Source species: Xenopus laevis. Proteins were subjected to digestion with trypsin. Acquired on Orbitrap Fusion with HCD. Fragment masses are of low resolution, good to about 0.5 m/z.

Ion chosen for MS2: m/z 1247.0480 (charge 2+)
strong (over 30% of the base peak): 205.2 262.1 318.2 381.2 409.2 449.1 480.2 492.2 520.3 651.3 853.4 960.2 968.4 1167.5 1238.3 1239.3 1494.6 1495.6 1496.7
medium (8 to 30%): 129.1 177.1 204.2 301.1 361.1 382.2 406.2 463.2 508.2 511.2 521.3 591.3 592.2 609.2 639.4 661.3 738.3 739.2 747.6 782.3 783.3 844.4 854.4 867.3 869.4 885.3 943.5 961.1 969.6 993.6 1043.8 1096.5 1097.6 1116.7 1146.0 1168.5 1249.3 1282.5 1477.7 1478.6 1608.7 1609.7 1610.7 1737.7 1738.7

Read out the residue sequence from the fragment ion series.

In neutral form, the 2+ precursor at m/z 1247.0480 has a mass of 2492.081 Da.

Stepping through the y ions from the C-terminus, beginning from water plus a proton (19.018):
y2 204.2: +185.2 = tentatively A + N, or G + K/Q, order unknown
y3 318.2: +114.0 = N
y4 449.1: +130.9 = M
y5 520.3: +71.2 = A
y6 651.3: +131.0 = M
y7 782.3: +131.0 = M
y8 853.4: +71.1 = A
y9 968.4: +115.0 = D
y11 1167.5: +199.1 = tentatively A + K/Q, order unknown
y12 1282.5: +115.0 = D
y14 1494.6: +212.1 = tentatively D + P, or L/I + V, order unknown
y15 1608.7: +114.1 = N
y16 1737.7: +129.0 = E
From the last y ion to the intact peptide (MH+): 755.4 = a stretch that the mass alone does not identify

Start at 1.007 (a proton) and follow the b series from the N-terminus:
b2 205.2: +204.2 = tentatively C + T, or F + G, or G + M(+15.99), order unknown
b3 262.1: +56.9 = G
b4 409.2: +147.1 = F
b5 508.2: +99.0 = V
b6 609.2: +101.0 = T
b8 885.3: +276.1 = tentatively E + F, or E + M(+15.99), or L/I + Y, order unknown

Between the cleavages of b 609.2 and y 1737.7, by the precursor mass: 147.2 = F

Putting the steps together: {204.2}GFVTFEN{212.1}D{199.1}DAMMAMN{185.2}. This is not a full sequence.

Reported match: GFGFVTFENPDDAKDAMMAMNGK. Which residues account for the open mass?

GF accounts for the 204.2 gap (calc. 204.090).
PD accounts for the 212.1 gap (calc. 212.080).
AK accounts for the 199.1 gap (calc. 199.132).
GK accounts for the 185.2 gap (calc. 185.116).
The peptide's calculated mass is 2492.081 Da.

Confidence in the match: secure
Identified fragments: 1238.3 is parent-H2O++, 1494.6 is y14, 1495.6 is y14 M+1, 381.2 is a4, 520.3 is y5, 318.2 is y3, 409.2 is b4, 449.1 is y4, 1167.5 is y11, 262.1 is b3, 651.3 is y6, 853.4 is y8, 968.4 is y9, 205.2 is b2, 1168.5 is y11 M+1, 204.2 is y2, 508.2 is b5, 993.6 is y18++, 738.3 is b7-H2O, 1608.7 is y15, 1282.5 is y12, 591.3 is b6-H2O, 782.3 is y7, 609.2 is b6, 969.6 is y9 M+1, 854.4 is y8 M+1, 177.1 is a2, 1609.7 is y15 M+1, 129.1 is y1-H2O, 1477.7 is y14-NH3, 867.3 is b8-H2O, 1737.7 is y16, 1738.7 is y16 M+1, 885.3 is b8, 869.4 is y16++, 1478.6 is y14-NH3 M+1, 301.1 is y3-NH3, 739.2 is b7-H2O M+1, 1096.5 is y10 or b10, 1116.7 is y20++, 521.3 is y5 M+1